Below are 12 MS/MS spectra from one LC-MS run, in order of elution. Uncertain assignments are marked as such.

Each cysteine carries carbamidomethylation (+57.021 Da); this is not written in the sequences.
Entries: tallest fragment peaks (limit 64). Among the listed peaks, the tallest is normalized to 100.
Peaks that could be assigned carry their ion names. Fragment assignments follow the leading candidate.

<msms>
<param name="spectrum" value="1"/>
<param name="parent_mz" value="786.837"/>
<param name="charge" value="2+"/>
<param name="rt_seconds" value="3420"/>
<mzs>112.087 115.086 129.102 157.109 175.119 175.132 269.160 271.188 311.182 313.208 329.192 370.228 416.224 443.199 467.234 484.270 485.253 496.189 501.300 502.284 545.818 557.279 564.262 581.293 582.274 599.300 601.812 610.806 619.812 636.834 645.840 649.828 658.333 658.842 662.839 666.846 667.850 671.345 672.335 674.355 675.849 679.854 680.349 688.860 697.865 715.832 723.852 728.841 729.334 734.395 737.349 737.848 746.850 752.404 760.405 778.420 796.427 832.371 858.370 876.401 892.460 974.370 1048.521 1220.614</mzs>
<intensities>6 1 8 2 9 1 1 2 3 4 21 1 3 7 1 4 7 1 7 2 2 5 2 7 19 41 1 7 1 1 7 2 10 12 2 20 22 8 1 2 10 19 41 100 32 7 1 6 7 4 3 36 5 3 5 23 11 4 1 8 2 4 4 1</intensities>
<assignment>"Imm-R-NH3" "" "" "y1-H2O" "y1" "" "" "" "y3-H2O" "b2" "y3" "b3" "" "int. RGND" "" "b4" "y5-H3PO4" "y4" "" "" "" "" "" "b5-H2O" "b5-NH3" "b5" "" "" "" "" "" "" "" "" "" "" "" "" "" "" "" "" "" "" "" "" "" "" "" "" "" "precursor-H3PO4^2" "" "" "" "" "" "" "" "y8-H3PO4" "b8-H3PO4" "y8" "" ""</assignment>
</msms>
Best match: RRGNDPLT(ph)SS(ph)PGR
P(correct): 0.55
Could also be: RRGNDPLTS(ph)S(ph)PGR, 0.25; RRGNDPLT(ph)S(ph)SPGR, 0.20
The doubt is over which residue is modified.
Protein: DNA replication licensing factor MCM2 (MCM2, P49736)
Organism: Homo sapiens

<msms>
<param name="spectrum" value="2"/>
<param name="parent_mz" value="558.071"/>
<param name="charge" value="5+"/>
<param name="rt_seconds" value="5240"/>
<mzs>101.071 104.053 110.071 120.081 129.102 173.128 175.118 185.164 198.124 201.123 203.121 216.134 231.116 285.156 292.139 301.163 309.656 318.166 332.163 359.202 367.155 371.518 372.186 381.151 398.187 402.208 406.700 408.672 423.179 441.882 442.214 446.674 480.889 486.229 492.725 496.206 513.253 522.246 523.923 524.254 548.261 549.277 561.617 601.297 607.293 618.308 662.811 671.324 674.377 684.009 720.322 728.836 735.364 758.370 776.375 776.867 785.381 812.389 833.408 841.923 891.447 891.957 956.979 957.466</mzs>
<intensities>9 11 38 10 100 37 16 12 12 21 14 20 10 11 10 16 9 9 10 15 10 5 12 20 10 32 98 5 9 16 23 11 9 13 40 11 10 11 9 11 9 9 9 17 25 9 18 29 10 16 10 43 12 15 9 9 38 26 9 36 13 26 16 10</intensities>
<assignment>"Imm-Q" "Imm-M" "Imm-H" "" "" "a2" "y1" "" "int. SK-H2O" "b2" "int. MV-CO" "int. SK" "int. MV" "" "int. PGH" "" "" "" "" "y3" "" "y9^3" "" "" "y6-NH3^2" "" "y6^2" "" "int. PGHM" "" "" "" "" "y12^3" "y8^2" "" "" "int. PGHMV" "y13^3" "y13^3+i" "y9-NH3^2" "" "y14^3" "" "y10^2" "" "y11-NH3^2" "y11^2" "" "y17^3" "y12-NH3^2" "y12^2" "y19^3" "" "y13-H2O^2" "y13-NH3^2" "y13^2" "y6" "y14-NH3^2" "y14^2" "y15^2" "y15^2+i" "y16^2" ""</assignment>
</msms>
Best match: ISSKS(ph)PGHMVILDQTKGDHCRPSR
P(correct): 0.80
Could also be: ISS(ph)KSPGHMVILDQTKGDHCRPSR, 0.20
The doubt is over which residue is modified.
Protein: SAFB-like transcription modulator (SLTM, Q9NWH9)
Organism: Homo sapiens

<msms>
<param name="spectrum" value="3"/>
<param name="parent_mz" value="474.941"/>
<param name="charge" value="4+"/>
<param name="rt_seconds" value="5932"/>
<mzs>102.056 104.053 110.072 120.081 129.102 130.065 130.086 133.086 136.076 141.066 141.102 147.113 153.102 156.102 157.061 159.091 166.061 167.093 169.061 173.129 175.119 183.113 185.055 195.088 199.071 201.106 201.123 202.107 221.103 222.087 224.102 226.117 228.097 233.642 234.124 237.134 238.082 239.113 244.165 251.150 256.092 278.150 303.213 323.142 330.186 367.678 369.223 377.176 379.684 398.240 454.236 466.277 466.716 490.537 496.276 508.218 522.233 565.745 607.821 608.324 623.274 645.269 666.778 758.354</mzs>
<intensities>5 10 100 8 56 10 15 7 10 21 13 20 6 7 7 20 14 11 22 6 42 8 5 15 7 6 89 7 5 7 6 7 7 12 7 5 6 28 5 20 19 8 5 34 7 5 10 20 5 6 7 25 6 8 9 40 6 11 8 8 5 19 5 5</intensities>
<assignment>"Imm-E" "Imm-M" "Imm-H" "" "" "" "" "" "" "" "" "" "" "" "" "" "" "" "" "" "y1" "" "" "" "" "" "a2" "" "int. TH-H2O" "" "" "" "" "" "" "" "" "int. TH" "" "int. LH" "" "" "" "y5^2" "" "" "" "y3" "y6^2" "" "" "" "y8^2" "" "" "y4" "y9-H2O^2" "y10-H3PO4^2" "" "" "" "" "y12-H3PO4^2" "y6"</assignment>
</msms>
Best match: DLTHSDS(ph)ESSLHMSDR
P(correct): 0.65
Could also be: DLTHSDSES(ph)SLHMSDR, 0.15; DLTHS(ph)DSESSLHMSDR, 0.10; DLTHSDSESS(ph)LHMSDR, 0.05
The doubt is over which residue is modified.
Protein: Stromal interaction molecule 1 (STIM1, Q13586)
Organism: Homo sapiens

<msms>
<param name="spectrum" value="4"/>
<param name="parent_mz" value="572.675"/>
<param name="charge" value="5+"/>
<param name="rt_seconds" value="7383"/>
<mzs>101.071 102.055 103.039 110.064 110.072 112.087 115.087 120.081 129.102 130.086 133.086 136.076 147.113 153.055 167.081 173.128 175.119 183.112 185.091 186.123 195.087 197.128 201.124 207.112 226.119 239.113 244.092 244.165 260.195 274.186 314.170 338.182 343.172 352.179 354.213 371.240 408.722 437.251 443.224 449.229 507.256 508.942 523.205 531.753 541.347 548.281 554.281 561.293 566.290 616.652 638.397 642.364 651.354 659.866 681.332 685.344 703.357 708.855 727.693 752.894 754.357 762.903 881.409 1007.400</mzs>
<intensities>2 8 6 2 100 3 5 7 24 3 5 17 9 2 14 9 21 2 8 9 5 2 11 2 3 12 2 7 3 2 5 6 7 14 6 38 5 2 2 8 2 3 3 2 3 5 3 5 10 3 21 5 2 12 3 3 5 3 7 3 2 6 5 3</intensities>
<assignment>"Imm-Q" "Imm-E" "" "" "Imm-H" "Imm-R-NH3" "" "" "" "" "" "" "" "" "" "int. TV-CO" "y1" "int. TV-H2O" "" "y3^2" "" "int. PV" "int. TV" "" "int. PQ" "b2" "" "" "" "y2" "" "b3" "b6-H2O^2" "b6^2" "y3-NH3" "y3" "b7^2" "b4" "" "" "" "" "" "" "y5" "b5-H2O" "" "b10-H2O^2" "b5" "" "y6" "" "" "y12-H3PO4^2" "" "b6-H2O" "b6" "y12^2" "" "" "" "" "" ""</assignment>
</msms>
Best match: HTVVEHLVSHHS(ph)PQRTES(ph)PGIPVR
P(correct): 0.50
Could also be: HTVVEHLVS(ph)HHSPQRTES(ph)PGIPVR, 0.40
The doubt is over which residue is modified.
Protein: Zinc finger protein 362 (ZNF362, Q5T0B9)
Organism: Homo sapiens

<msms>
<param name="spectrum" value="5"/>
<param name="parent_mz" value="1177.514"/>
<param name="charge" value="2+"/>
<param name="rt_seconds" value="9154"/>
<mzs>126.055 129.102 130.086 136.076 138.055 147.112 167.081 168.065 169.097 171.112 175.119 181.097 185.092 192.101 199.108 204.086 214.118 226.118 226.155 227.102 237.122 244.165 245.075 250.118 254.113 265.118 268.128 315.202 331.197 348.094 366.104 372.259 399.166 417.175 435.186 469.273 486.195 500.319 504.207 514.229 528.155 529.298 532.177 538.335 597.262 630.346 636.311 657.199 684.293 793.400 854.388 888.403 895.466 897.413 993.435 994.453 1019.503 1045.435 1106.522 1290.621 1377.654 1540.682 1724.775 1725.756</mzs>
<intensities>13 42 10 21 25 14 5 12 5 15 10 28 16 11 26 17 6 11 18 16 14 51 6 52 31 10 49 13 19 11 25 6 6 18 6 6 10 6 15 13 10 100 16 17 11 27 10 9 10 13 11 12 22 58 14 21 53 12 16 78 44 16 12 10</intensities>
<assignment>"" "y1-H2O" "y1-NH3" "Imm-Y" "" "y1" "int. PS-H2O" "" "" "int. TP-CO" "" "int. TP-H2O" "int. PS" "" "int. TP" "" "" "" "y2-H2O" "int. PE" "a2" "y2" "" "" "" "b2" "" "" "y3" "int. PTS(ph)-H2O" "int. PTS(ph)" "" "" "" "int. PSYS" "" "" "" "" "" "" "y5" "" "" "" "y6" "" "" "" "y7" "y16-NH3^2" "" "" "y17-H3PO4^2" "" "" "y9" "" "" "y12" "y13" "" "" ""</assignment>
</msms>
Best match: YTPTS(ph)PSYSPSSPEYTPTSPK
P(correct): 0.90
Protein: DNA-directed RNA polymerase II subunit RPB1 (POLR2A, P24928)
Organism: Homo sapiens
Order taken from the database: Y1-T2, P3-Y8, P10-S12, P13-E14, P17-T18

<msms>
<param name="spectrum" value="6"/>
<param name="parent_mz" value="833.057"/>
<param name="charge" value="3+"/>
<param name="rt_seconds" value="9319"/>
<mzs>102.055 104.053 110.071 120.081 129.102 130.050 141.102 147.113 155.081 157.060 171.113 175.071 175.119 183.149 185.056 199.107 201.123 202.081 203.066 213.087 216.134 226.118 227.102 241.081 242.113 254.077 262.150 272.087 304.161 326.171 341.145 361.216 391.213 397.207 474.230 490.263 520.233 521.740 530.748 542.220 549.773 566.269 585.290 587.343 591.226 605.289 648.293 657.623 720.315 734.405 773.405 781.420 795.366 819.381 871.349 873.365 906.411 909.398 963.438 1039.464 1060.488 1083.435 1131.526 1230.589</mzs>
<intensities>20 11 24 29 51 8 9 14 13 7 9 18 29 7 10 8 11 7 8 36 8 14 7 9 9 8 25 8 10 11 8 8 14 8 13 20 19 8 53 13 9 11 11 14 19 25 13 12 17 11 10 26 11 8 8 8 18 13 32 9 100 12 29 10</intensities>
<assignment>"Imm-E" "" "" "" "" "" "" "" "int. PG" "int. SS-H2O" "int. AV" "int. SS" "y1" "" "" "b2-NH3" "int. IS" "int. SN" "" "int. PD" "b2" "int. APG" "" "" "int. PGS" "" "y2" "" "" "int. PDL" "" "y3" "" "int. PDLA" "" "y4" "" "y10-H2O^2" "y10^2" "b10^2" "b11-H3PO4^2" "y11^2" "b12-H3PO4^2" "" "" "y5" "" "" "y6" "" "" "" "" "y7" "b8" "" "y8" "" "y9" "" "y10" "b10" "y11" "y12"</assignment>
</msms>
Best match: SKS(ph)ISSSNPDLAVAPGSVDDEVSR
P(correct): 0.30
Could also be: SKSIS(ph)SSNPDLAVAPGSVDDEVSR, 0.30; SKSISSS(ph)NPDLAVAPGSVDDEVSR, 0.20; SKSISS(ph)SNPDLAVAPGSVDDEVSR, 0.15
The doubt is over which residue is modified.
Protein: Dedicator of cytokinesis protein 6 (DOCK6, Q96HP0)
Organism: Homo sapiens

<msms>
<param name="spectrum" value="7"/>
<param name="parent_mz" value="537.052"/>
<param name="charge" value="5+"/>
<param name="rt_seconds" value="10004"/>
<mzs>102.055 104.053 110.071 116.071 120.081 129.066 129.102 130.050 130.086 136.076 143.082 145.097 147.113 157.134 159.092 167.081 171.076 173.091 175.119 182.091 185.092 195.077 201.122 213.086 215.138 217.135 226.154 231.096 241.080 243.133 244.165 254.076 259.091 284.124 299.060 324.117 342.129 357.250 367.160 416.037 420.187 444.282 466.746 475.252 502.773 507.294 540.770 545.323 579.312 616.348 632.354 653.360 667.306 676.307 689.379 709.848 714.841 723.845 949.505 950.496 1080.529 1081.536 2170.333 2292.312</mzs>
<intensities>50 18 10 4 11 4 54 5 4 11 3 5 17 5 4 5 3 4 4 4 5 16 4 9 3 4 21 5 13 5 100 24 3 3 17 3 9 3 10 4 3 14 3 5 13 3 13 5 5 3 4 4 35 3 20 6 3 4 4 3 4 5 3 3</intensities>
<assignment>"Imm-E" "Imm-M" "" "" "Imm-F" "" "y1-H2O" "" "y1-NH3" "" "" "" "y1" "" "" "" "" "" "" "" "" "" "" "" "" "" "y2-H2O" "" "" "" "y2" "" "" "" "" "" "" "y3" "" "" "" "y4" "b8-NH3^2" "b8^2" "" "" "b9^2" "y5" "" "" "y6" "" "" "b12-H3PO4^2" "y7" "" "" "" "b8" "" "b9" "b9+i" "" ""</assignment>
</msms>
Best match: KSFSKEELMS(ph)SDLEETAGSTSIPK
P(correct): 0.35
Could also be: KSFSKEELMSS(ph)DLEETAGSTSIPK, 0.30; KSFSKEELMSSDLEET(ph)AGSTSIPK, 0.20
The doubt is over which residue is modified.
Protein: Nucleolar protein 56 (NOP56, O00567)
Organism: Homo sapiens

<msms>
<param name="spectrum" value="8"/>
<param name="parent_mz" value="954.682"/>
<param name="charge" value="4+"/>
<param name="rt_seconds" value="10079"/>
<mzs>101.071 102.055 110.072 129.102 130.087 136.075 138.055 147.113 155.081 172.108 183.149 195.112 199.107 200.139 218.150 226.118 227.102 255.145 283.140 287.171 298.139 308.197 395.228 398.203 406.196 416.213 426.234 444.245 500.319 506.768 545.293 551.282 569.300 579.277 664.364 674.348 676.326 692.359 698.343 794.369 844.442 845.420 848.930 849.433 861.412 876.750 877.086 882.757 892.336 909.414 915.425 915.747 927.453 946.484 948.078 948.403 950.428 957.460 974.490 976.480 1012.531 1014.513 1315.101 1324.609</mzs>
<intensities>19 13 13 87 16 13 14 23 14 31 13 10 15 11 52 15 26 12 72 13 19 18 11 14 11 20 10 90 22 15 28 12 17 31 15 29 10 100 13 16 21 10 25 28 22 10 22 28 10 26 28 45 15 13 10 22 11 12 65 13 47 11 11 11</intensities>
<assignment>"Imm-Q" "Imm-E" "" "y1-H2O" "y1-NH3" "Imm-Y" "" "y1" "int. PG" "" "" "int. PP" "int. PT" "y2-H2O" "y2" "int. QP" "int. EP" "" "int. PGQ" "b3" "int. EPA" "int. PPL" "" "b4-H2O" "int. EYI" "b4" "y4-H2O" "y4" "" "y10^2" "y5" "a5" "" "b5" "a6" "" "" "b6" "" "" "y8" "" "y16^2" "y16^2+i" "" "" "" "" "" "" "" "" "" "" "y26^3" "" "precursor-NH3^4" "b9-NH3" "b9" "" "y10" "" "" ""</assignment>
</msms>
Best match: TGKEYIPGQPPLS(ph)QSSDSS(ph)PTRNSEPAGLETPEAK
P(correct): 0.15
Could also be: TGKEYIPGQPPLSQS(ph)SDSS(ph)PTRNSEPAGLETPEAK, 0.15; TGKEYIPGQPPLSQSS(ph)DSS(ph)PTRNSEPAGLETPEAK, 0.15; TGKEYIPGQPPLSQSSDS(ph)S(ph)PTRNSEPAGLETPEAK, 0.10
The doubt is over which residue is modified.

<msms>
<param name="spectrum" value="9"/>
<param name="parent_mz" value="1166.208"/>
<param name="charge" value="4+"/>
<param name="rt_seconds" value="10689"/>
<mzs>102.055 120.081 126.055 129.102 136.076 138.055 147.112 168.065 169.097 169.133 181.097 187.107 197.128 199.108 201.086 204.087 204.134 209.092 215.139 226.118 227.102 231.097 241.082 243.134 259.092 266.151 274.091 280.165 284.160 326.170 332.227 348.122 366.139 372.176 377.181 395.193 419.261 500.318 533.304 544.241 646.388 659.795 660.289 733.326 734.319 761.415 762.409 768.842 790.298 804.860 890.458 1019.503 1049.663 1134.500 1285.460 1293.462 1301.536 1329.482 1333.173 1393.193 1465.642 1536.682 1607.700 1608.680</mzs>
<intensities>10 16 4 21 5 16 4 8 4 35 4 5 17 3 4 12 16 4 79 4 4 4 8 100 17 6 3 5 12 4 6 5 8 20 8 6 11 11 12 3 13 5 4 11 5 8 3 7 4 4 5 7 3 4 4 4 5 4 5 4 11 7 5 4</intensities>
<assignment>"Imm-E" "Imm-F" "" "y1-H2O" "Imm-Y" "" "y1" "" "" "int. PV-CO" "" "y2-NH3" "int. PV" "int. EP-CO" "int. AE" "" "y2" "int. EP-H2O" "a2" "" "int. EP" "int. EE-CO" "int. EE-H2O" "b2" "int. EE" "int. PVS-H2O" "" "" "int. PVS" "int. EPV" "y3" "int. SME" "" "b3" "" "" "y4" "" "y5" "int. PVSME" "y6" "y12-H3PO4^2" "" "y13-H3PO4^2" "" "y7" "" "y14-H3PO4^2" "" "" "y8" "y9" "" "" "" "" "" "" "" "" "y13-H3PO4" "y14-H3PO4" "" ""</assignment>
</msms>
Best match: IEEPVSMEMDNHMSDKDESCYDNAEAAFS(ph)DDEEDLNSKGK
P(correct): 0.90
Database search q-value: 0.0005
Protein: Integrator complex subunit 3 (INTS3, Q68E01)
Organism: Homo sapiens
Order taken from the database: I1-E2, P4-D31

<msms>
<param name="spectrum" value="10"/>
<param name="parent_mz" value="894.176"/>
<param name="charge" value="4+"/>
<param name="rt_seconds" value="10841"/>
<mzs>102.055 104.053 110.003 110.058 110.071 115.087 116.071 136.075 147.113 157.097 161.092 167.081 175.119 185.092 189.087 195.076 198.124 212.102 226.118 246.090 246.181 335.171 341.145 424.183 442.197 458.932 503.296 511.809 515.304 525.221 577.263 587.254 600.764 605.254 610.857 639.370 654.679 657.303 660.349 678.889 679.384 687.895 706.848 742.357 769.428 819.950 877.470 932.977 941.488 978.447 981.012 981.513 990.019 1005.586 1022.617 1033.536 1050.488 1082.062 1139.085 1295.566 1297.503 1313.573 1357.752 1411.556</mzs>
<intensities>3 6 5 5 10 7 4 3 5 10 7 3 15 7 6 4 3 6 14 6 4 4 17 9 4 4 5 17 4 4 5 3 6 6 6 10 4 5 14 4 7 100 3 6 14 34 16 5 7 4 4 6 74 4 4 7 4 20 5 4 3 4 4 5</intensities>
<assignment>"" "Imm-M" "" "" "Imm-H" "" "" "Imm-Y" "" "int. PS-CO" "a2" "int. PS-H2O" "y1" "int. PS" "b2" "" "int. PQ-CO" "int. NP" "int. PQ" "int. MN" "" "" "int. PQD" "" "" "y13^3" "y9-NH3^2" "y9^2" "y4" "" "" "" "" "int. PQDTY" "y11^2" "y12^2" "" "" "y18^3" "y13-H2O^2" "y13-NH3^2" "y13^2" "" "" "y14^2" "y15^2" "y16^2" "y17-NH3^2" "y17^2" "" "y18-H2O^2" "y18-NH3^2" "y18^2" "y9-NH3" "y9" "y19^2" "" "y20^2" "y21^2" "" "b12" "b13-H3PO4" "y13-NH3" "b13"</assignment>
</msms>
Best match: TSS(ph)DSALHTSVMNPSPQDTYPGPTPPSILPSRR
P(correct): 0.35
Could also be: TSSDS(ph)ALHTSVMNPSPQDTYPGPTPPSILPSRR, 0.25; TSSDSALHTS(ph)VMNPSPQDTYPGPTPPSILPSRR, 0.20; TSSDSALHT(ph)SVMNPSPQDTYPGPTPPSILPSRR, 0.10
The doubt is over which residue is modified.
Protein: CREB-regulated transcription coactivator 2 (CRTC2, Q53ET0)
Organism: Homo sapiens

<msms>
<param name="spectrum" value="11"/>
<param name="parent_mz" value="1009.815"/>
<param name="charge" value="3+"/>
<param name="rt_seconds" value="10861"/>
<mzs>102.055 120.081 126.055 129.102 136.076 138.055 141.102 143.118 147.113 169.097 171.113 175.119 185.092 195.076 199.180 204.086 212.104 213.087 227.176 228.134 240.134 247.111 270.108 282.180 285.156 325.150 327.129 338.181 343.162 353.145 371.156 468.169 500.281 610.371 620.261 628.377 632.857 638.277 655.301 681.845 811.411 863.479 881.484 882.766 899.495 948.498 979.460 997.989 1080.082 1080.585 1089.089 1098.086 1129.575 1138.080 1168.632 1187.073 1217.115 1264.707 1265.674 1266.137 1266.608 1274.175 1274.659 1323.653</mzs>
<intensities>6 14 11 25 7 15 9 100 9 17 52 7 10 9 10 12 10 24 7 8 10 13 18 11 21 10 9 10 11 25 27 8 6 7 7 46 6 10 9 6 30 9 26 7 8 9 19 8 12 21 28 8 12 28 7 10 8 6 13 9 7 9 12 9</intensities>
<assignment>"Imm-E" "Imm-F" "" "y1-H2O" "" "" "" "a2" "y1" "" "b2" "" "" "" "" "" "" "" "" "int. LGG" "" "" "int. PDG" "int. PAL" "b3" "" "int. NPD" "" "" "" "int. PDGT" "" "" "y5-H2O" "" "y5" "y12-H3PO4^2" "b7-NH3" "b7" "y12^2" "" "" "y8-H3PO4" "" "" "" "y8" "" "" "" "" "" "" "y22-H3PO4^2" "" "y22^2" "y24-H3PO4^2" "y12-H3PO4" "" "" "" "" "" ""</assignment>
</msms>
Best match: GLNPDGTPALSTLGGFS(ph)PASKPSS(ph)PREVK
P(correct): 0.65
Could also be: GLNPDGTPALS(ph)TLGGFSPASKPSS(ph)PREVK, 0.10; GLNPDGTPALST(ph)LGGFSPASKPSS(ph)PREVK, 0.10
The doubt is over which residue is modified.
Protein: Cyclin-L1 (CCNL1, Q9UK58)
Organism: Homo sapiens

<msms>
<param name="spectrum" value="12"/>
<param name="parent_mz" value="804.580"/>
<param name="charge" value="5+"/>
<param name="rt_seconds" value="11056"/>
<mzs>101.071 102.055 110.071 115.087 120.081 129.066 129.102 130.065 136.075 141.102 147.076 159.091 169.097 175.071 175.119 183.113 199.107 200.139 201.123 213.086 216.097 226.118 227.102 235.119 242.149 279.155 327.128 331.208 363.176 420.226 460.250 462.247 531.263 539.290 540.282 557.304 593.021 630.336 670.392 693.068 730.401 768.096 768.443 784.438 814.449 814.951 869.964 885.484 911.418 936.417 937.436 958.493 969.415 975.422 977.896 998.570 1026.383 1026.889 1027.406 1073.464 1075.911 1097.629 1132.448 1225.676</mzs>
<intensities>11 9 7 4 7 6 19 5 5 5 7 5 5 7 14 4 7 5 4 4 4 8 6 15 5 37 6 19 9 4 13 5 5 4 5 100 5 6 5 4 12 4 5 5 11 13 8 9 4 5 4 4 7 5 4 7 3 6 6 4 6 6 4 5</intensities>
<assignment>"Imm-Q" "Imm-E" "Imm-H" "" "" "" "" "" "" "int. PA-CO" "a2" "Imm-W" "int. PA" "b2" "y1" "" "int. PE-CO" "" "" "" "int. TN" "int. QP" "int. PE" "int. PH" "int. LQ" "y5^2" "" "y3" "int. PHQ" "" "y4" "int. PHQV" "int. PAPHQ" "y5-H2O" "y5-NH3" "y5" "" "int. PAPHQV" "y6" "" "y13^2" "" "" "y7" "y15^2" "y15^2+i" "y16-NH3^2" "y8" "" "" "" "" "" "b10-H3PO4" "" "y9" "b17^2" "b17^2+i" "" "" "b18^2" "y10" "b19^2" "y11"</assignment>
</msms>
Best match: SSTS(ph)PCGTSKS(ph)PNREWEVLQPAPHQVITNLPEGVR
P(correct): 0.60
Could also be: SSTSPCGTS(ph)KS(ph)PNREWEVLQPAPHQVITNLPEGVR, 0.10; SST(ph)SPCGTSKS(ph)PNREWEVLQPAPHQVITNLPEGVR, 0.05
The doubt is over which residue is modified.

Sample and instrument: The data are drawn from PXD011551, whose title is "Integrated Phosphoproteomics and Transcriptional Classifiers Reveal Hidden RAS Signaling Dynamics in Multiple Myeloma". This one is from Homo sapiens. Proteins were cut into peptides with trypsin. Mass spectrometer: Q Exactive Plus. Fragmentation method: HCD.